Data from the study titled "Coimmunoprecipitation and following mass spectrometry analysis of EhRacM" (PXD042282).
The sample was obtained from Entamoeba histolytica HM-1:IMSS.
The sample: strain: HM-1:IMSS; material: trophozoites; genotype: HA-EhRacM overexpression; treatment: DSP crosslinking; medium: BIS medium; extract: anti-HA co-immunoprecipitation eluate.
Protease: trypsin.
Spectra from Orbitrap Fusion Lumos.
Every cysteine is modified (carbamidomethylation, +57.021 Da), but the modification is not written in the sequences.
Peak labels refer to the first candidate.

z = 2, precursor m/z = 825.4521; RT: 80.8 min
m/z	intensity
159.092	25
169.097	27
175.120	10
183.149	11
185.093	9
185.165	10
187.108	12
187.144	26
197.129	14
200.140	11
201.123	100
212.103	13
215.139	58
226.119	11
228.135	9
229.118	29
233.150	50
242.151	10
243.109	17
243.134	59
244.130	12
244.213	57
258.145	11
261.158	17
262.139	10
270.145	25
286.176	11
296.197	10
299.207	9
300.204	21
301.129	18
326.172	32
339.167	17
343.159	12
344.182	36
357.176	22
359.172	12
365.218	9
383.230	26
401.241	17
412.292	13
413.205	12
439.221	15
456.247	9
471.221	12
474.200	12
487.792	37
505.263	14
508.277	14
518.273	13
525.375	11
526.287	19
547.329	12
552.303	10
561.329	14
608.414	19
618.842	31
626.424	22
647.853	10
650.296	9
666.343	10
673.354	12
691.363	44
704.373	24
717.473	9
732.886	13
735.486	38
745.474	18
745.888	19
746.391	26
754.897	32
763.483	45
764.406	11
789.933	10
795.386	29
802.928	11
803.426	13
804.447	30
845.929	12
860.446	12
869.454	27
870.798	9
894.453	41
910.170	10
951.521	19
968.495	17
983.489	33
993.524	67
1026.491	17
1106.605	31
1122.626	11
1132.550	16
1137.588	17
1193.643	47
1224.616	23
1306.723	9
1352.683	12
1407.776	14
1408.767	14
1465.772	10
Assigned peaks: 439.221: y3, 552.303: y4, 666.343: y5, 795.386: y6, 894.453: y7, 993.524: y8, 1106.605: y9, 1193.643: y10, 1306.723: y11, 1407.776: y12, 243.134: b2, 344.182: b3, 258.145: y2-H2O, 326.172: b3-H2O, 526.287: b5-H2O, 215.139: a2, 339.167: int ENL-H2O, 343.159: int VEN, 357.176: int ENL, 456.247: int VENL, 1408.767: y12 M+1
Assignment: LETLSIVVENLYEK
Confidence: confident, 99%
Modifications: none
Theoretical neutral mass: 1648.8924 Da
Intensity explained: 27%
Cleavages seen: 10 of 13
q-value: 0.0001
Neutral mass: 1648.890 Da
Stretches of unproven order: L1-E2, Y12-K14